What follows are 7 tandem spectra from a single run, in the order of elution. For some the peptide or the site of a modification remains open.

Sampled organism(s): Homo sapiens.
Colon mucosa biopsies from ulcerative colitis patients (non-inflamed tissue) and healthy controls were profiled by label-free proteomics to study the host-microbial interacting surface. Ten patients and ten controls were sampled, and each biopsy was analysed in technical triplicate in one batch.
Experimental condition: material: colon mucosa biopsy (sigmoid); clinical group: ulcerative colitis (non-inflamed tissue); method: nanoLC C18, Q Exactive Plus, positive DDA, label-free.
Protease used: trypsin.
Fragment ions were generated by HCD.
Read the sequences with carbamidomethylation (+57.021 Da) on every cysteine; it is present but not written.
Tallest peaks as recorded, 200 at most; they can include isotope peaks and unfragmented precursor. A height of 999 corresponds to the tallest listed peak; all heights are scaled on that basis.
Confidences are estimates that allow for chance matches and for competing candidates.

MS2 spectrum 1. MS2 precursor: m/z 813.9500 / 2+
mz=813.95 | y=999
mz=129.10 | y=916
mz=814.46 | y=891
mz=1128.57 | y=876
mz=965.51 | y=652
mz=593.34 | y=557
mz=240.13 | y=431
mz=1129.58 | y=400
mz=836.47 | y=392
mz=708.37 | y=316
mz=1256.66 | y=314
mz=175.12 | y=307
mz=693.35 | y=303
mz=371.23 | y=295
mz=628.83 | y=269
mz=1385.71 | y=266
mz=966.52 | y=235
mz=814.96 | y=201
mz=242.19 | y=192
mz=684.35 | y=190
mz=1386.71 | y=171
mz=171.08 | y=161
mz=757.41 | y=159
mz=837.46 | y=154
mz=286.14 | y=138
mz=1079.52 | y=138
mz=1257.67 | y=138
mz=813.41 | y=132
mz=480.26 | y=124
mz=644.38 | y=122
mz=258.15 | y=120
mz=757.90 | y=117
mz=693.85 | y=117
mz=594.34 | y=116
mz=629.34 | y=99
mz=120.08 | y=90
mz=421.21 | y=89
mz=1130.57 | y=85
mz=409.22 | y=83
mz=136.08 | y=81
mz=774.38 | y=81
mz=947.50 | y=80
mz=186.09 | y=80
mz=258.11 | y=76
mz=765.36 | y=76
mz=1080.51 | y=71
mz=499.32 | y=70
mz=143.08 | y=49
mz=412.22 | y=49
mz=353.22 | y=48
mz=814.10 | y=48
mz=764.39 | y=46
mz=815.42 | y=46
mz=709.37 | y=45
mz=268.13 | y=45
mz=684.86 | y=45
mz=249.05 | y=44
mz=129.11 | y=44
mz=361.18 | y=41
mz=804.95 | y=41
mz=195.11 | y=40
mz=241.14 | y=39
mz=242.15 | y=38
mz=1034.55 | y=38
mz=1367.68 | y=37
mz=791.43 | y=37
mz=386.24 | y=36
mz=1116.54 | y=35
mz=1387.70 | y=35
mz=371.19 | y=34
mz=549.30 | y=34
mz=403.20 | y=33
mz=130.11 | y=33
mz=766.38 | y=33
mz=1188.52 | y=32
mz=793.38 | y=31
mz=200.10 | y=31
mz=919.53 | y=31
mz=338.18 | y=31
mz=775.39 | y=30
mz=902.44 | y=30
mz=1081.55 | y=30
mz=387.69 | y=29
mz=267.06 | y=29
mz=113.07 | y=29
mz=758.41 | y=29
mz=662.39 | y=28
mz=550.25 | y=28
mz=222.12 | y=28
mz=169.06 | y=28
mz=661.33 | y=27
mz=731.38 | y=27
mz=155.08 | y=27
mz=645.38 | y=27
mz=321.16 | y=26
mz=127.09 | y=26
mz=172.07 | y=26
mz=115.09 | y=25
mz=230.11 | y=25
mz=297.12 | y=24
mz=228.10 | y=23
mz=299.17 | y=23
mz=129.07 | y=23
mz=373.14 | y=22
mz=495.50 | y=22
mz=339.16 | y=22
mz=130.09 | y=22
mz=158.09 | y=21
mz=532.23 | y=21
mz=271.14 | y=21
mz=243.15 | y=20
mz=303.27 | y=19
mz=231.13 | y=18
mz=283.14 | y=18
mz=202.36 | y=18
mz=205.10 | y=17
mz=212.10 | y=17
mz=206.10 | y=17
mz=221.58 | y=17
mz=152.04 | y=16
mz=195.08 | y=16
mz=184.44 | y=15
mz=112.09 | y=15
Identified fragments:
112.09 → imm R-NH3
115.09 → int AA-CO
136.08 → imm Y
143.08 → int AA
158.09 → y1-NH3
175.12 → y1
240.13 → int KE-H2O
241.14 → int KE-H2O+i
242.19 → b2
258.15 → int KE
321.16 → y2-NH3
338.18 → y2
353.22 → b3-H2O
371.23 → b3
386.24 → int KEK
403.20 → int EKY-H2O
409.22 → y3
421.21 → int EKY
480.26 → y4
499.32 → b4
549.30 → int KEKY
550.25 → int EKYE
593.34 → y5
594.34 → y5+i
628.83 → y10^2
629.34 → y10^2+i
644.38 → b5-H2O
645.38 → b5-H2O+i
662.39 → b5
684.35 → y11-H2O^2
684.86 → y11-H2O^2+i
693.35 → y11^2
693.85 → y11^2+i
708.37 → y6
709.37 → y6+i
757.41 → y12^2
757.90 → y12^2+i
758.41 → y12^2+2i
791.43 → b6
813.95 → prec^2
814.46 → prec^2+i
814.96 → prec^2+2i
836.47 → y7
837.46 → y7+i
919.53 → b7
947.50 → y8-H2O
965.51 → y8
966.52 → y8+i
1034.55 → b8
1128.57 → y9
1129.58 → y9+i
1256.66 → y10
1257.67 → y10+i
1367.68 → y11-H2O
1385.71 → y11
1386.71 → y11+i
1387.70 → y11+2i
Best match: LKEKYEKDIAAYR (almost certain, 99%)
Molecular formula: C74H119N19O22
Precursor mass error: +4.8 ppm
Bonds covered: 12 of 12
Precursor neutral mass: 1625.885 Da
Residues the ladder does not order: none

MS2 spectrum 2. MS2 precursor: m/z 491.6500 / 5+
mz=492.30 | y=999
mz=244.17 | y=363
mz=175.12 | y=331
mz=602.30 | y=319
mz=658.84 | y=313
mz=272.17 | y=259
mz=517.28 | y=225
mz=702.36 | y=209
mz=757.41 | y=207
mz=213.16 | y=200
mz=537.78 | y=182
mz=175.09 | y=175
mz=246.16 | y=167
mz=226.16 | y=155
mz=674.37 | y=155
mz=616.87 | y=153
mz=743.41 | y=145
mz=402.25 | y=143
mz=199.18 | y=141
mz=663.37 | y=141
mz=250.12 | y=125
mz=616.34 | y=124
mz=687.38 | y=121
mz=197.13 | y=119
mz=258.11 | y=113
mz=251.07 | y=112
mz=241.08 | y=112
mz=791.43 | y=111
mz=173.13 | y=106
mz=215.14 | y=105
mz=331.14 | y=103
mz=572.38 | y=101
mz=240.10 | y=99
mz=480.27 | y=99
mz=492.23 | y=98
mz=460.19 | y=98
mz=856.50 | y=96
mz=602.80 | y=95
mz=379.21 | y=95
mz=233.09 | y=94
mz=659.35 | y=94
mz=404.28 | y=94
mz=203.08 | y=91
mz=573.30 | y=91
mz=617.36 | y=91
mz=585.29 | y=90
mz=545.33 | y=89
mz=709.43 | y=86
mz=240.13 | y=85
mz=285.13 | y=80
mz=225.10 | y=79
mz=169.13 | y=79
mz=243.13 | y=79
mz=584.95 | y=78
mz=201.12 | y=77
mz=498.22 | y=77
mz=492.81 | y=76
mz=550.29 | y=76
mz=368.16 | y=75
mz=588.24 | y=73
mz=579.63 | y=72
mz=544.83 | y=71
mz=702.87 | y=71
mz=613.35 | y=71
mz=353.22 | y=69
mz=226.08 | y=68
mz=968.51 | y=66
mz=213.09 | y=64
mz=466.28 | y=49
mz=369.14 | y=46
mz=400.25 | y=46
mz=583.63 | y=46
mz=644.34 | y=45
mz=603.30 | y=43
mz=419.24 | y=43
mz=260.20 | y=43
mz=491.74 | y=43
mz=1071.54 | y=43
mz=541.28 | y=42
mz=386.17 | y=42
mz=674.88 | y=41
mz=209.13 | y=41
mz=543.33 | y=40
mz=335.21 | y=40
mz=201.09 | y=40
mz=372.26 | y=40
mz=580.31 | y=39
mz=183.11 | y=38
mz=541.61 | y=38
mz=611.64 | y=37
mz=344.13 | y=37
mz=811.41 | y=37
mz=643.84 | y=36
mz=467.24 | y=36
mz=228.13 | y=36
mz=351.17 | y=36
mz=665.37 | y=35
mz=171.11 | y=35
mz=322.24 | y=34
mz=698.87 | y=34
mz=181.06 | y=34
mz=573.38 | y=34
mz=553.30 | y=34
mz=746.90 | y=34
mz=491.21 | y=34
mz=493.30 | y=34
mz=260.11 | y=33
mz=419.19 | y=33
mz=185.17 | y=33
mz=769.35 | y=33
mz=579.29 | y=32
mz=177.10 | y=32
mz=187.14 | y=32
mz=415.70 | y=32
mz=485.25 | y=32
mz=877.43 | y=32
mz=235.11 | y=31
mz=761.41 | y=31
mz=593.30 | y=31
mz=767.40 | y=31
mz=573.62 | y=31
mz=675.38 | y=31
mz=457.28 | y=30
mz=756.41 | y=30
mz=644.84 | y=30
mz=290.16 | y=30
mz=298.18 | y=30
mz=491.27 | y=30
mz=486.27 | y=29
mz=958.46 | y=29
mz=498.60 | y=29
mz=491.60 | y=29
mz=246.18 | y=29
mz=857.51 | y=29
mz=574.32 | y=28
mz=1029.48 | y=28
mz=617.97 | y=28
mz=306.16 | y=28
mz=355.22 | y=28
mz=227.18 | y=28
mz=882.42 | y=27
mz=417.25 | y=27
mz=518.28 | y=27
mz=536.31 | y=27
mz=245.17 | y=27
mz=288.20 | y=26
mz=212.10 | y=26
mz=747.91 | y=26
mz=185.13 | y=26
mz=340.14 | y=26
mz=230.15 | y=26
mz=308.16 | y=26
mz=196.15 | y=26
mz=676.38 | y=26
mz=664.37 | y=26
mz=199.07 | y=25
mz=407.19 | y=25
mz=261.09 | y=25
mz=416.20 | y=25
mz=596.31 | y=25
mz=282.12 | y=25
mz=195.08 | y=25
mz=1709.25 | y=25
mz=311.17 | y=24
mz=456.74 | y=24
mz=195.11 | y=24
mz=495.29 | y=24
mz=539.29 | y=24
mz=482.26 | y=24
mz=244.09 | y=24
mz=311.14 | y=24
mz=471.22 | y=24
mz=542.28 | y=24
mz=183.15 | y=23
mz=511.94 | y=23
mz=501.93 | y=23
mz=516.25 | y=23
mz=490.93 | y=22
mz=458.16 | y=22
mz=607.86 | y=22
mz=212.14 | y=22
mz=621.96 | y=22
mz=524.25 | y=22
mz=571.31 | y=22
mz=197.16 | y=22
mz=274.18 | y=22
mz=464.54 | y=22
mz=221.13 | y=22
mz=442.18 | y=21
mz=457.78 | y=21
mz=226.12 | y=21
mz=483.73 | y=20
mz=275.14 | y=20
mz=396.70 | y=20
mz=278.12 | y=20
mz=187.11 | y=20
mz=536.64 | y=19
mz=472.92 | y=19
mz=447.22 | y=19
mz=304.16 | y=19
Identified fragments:
175.09 → a2
203.08 → b2
226.16 → y2-H2O
244.17 → y2
245.17 → y2+i
331.14 → b3
355.22 → y6^2
372.26 → y3
442.18 → b4-H2O
460.19 → b4
543.33 → y9^2
572.38 → y5
573.38 → y5+i
588.24 → b5
607.86 → y10-H2O^2
616.87 → y10^2
665.37 → y11-H2O^2
674.37 → y11^2
709.43 → y6
746.90 → y12-H2O^2
856.50 → y7
857.51 → y7+i
Best match: AMQEQLENYDFTKFHSLKPK (almost certain, 99%)
Molecular formula: C111H168N28O33S
Precursor mass error: +3.5 ppm
Bonds covered: 12 of 19
Precursor neutral mass: 2453.214 Da
Residues the ladder does not order: A1-M2, L6-Y9, T12-K13, S16-L17, P19-K20

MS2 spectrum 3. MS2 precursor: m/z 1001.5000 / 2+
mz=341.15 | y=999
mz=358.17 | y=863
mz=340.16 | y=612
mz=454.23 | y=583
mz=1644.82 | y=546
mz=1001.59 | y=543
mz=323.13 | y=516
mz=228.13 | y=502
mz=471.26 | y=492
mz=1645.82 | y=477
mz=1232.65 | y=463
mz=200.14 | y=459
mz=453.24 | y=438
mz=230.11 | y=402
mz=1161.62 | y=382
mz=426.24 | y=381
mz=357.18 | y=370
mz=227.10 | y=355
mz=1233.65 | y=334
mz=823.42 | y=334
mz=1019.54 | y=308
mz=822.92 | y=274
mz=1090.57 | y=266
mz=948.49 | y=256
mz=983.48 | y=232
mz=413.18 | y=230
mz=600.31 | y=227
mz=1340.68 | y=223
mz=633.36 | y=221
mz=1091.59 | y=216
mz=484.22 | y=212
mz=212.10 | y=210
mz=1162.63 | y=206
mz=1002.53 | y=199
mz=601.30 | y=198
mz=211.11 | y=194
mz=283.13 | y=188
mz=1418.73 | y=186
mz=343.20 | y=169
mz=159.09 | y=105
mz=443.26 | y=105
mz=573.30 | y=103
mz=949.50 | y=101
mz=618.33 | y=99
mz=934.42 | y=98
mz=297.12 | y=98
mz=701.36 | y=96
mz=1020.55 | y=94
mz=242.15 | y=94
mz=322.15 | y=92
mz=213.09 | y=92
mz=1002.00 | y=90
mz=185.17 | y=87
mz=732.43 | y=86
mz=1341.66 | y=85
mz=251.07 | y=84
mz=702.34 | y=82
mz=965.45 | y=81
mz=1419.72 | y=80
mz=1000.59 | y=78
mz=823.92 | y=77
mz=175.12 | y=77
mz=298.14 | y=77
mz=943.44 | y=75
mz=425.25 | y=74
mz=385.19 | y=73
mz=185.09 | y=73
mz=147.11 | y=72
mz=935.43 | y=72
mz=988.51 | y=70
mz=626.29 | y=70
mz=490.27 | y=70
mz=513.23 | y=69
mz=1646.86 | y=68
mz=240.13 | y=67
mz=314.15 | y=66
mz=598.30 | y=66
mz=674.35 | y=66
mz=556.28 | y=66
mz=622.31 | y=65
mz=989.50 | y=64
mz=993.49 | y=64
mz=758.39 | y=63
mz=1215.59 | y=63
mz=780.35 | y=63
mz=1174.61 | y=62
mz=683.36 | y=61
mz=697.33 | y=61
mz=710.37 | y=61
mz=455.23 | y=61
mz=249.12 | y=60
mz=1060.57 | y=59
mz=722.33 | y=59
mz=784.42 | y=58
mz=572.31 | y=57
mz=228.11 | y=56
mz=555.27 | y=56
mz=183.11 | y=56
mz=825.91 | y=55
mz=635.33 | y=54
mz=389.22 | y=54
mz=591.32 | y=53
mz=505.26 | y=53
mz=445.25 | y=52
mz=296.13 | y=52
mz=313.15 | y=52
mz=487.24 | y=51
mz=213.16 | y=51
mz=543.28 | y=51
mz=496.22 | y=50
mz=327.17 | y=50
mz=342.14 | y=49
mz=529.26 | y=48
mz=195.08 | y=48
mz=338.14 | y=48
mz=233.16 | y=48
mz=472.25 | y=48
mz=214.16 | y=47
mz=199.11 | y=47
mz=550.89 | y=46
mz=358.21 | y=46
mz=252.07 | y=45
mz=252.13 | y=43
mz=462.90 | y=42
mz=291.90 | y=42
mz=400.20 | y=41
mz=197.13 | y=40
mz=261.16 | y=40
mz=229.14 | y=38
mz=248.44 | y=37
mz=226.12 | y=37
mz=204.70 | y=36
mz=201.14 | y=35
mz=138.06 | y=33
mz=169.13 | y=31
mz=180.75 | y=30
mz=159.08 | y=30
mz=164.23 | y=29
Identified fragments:
147.11 → y1
159.09 → imm W
200.14 → a2
211.11 → b2-NH3
212.10 → int AAS-H2O
228.13 → b2
229.14 → b2+i
230.11 → int AAS
357.18 → b3
358.21 → y3-H2O
400.20 → int WAAA
413.18 → int PEW
426.24 → a4
454.23 → b4
455.23 → b4+i
484.22 → int PEWA
505.26 → y4
626.29 → int PEWAAA
633.36 → y5
701.36 → y13-NH3^2
732.43 → y6
822.92 → y15^2
823.42 → y15^2+i
823.92 → y15^2+2i
1019.54 → y9
1020.55 → y9+i
1090.57 → y10
1161.62 → y11
1162.63 → y11+i
1232.65 → y12
1233.65 → y12+i
1418.73 → y13
1644.82 → y15
1645.82 → y15+i
Best match: NLEPEWAAAASEVKEQTK as its M+1 isotope (highly likely, 90%)
Molecular formula: C87H137N23O31
Bonds covered: 12 of 17
Precursor neutral mass: 2000.985 Da (M+1 peak)
Residues the ladder does not order: N1-L2, A10-E12, E15-T17

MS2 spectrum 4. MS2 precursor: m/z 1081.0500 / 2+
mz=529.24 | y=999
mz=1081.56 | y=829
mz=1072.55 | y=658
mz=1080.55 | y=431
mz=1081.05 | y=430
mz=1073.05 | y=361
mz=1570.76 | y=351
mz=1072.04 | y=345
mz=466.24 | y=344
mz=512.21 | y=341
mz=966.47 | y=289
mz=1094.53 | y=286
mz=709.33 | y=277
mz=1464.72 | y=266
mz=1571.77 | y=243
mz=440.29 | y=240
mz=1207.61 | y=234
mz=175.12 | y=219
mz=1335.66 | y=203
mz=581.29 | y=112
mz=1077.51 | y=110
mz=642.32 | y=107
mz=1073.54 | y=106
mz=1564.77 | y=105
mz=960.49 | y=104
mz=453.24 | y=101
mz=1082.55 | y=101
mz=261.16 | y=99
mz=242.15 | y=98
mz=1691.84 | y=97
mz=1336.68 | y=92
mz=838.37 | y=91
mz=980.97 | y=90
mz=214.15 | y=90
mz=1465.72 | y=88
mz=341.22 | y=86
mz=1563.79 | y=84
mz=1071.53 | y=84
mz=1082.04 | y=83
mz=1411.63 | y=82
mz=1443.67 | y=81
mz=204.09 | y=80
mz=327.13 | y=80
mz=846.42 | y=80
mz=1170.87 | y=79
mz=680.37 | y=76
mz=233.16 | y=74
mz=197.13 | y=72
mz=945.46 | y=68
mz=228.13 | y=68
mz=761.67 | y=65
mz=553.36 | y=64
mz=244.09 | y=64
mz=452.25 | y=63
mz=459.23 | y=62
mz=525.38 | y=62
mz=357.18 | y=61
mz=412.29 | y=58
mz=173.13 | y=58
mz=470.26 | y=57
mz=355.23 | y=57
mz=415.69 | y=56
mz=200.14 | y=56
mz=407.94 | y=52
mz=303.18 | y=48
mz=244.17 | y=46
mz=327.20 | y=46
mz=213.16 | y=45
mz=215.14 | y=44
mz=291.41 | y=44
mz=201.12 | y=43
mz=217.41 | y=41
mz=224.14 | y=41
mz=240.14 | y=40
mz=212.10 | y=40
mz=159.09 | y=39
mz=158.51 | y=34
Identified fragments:
175.12 → y1
200.14 → int QV-CO
214.15 → a2
224.14 → b2-H2O
228.13 → int QV
242.15 → b2
244.09 → int DQ
303.18 → y2
355.23 → b3
357.18 → int LDQ
452.25 → b4-H2O
453.24 → b4-NH3
466.24 → y3
470.26 → b4
581.29 → b5-NH3
680.37 → b6-NH3
709.33 → y5
838.37 → y6
846.42 → y13^2
960.49 → y15^2
966.47 → y7
1072.04 → prec-H2O^2
1072.55 → prec-NH3^2
1073.05 → prec-NH3^2+i
1077.51 → y8-NH3
1081.05 → prec^2
1081.56 → prec^2+i
1094.53 → y8
1207.61 → y9
1335.66 → y10
1464.72 → y11
1465.72 → y11+i
1563.79 → y12
1691.84 → y13
Best match: QLLDQVEQIQKEQDYQR (about even, 50%) or QLVEQVEQIQKEQN[+0.9840]YQR (less likely, 25%) or QLVEQVEQIQKEQ[+0.9840]NYQR (less likely, 15%)
Precursor neutral mass: 2160.085 Da

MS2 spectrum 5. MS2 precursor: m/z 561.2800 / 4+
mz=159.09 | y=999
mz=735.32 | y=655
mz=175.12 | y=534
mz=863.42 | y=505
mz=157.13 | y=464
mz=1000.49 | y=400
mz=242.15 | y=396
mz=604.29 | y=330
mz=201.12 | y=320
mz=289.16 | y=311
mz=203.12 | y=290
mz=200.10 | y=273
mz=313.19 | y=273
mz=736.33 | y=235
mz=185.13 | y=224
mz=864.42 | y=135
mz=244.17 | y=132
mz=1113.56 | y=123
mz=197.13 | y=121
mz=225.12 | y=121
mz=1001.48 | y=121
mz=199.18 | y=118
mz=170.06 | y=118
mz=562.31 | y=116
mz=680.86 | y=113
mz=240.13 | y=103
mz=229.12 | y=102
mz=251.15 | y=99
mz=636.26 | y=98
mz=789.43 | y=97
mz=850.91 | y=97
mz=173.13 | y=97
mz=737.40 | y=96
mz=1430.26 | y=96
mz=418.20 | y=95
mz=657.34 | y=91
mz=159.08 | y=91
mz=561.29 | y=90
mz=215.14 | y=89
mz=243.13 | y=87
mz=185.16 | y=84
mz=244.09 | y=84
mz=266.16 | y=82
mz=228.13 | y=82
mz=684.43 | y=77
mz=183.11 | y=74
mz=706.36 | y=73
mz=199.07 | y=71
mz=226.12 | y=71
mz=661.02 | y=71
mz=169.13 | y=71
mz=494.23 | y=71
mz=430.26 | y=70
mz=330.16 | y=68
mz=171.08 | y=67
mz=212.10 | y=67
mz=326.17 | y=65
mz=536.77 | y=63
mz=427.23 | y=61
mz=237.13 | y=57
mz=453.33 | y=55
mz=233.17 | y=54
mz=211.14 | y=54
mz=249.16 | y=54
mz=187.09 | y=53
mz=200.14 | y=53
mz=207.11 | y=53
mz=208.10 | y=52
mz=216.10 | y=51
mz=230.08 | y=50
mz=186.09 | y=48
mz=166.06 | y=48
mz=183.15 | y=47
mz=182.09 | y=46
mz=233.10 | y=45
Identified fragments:
157.13 → int AL-CO
159.09 → imm W
175.12 → y1
185.13 → int AL
200.10 → int QA
201.12 → int LD-CO
215.14 → int EL-CO
216.10 → int NE-CO
225.12 → b2-NH3
229.12 → int LD
242.15 → b2
243.13 → int EL
244.09 → int NE
251.15 → int LH
266.16 → int HK
289.16 → y2
313.19 → b3
418.20 → y3
494.23 → int NELH
604.29 → y4
735.32 → y5
736.33 → y5+i
850.91 → y13^2
863.42 → y6
1000.49 → y7
1001.48 → y7+i
1113.56 → y8
Best match: LQALDTGWNELHKMWENR as its M+1 isotope (highly likely, 90%)
Molecular formula: C99H149N29O29S
Bonds covered: 11 of 17
Precursor neutral mass: 2241.091 Da (M+1 peak)
Residues the ladder does not order: L1-Q2, L4-D5, T6-E10

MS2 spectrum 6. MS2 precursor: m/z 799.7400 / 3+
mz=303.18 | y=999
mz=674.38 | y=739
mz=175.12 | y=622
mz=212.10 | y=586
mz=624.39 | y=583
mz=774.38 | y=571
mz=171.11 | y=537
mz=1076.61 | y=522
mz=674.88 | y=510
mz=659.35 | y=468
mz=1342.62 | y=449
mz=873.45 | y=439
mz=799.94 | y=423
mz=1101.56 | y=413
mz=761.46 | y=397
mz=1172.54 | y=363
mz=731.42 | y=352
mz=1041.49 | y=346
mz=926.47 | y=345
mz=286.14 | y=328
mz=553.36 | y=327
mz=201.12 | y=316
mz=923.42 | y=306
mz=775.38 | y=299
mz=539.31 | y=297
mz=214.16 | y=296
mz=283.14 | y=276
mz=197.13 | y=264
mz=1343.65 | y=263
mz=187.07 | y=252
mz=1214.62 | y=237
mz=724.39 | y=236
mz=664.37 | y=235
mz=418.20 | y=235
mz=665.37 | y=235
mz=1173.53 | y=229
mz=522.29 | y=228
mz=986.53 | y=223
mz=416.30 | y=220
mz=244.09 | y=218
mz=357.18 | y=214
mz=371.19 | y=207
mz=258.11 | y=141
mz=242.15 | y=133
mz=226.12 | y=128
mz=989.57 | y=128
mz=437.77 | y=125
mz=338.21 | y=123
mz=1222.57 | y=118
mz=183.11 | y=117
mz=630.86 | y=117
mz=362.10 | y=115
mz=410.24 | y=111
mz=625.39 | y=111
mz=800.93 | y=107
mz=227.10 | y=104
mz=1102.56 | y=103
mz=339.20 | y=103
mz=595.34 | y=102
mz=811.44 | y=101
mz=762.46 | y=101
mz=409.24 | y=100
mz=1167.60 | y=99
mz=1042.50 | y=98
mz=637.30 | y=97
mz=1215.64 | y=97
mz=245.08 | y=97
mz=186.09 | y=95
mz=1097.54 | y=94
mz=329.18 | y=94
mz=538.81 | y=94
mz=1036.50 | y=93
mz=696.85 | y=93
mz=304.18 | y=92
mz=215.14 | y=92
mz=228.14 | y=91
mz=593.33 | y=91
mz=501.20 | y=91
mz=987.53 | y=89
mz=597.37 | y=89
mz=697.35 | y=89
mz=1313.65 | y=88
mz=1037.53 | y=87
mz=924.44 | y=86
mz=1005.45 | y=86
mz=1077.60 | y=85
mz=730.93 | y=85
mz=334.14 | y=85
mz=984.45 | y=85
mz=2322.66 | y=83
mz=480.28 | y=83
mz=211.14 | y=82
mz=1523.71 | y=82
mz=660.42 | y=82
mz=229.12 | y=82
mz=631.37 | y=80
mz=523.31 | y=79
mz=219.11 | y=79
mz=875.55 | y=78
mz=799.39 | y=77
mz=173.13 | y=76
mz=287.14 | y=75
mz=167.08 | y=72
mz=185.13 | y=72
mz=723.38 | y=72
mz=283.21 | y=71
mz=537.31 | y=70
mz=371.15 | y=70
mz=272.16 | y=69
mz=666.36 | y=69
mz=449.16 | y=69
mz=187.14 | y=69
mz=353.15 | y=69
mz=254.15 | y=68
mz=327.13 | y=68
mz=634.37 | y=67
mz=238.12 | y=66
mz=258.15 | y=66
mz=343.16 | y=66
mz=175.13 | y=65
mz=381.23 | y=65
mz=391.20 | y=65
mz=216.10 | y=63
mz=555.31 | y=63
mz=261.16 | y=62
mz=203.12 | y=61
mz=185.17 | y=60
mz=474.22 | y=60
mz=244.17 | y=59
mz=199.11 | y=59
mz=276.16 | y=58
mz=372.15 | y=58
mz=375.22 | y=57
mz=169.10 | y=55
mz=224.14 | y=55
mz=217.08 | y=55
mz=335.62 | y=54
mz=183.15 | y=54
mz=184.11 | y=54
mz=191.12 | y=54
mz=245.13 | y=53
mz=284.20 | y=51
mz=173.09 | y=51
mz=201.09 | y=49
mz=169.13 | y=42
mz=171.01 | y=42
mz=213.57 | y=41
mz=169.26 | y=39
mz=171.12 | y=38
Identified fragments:
175.12 → y1
214.16 → a2
224.14 → b2-H2O
242.15 → b2
244.09 → int DAG
258.11 → int AAD
303.18 → y2
304.18 → y2+i
338.21 → b3-NH3
343.16 → int VDQ
357.18 → int QLD
371.19 → int LAAD
372.15 → int DAGQ
409.24 → b4-NH3
418.20 → y3
480.28 → b5-NH3
659.35 → y5
723.38 → b8-NH3
724.39 → b8-NH3+i
774.38 → y6
775.38 → y6+i
811.44 → b9
873.45 → y7
926.47 → b10
986.53 → y8
987.53 → y8+i
1036.50 → b12-H2O
1101.56 → y9
1102.56 → y9+i
1214.62 → y10
Best match: QILAADAGADAGQLDLVDQIDQR as its M+1 isotope (highly likely, 85%) or anything else (less likely, 15%)
Molecular formula: C100H166N30O38
Bonds covered: 12 of 22
Precursor neutral mass: 2396.198 Da (M+1 peak)
Residues the ladder does not order: Q1-I2, L3-A9, A11-Q13, Q19-I20

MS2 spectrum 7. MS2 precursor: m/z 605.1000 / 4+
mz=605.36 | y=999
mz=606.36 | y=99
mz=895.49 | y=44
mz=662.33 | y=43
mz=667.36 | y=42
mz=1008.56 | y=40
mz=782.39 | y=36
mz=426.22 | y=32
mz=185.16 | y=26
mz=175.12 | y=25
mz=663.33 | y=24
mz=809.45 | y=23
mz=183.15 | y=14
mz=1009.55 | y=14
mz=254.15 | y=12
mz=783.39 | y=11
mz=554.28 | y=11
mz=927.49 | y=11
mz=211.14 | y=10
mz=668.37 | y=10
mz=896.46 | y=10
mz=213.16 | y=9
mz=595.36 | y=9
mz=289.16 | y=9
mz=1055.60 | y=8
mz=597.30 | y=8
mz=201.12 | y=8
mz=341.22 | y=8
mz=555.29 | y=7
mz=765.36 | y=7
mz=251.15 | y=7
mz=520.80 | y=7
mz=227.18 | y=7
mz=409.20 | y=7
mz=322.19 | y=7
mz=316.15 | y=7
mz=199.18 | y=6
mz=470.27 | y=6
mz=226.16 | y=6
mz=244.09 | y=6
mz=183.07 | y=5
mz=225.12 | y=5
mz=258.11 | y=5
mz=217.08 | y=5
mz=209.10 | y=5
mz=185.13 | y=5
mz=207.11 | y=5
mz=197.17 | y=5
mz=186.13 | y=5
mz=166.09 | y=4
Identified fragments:
175.12 → y1
183.15 → a2
199.18 → int LL-CO
211.14 → b2
227.18 → int LL
254.15 → int PGV
289.16 → y2
341.22 → int NLL
409.20 → y3-NH3
426.22 → y3
470.27 → int LENL
554.28 → y4
667.36 → y5
668.37 → y5+i
765.36 → y6-NH3
782.39 → y6
809.45 → b8-NH3
1008.56 → y8
1009.55 → y8+i
1055.60 → b19-H2O^2
Best match: IPPGVFSKLENLLLLDLQHNR as its M+1 isotope (highly likely, 90%)
Molecular formula: C111H182N30O30
Bonds covered: 8 of 20
Precursor neutral mass: 2416.371 Da (M+1 peak)
Residues the ladder does not order: I1-P2, P3-L13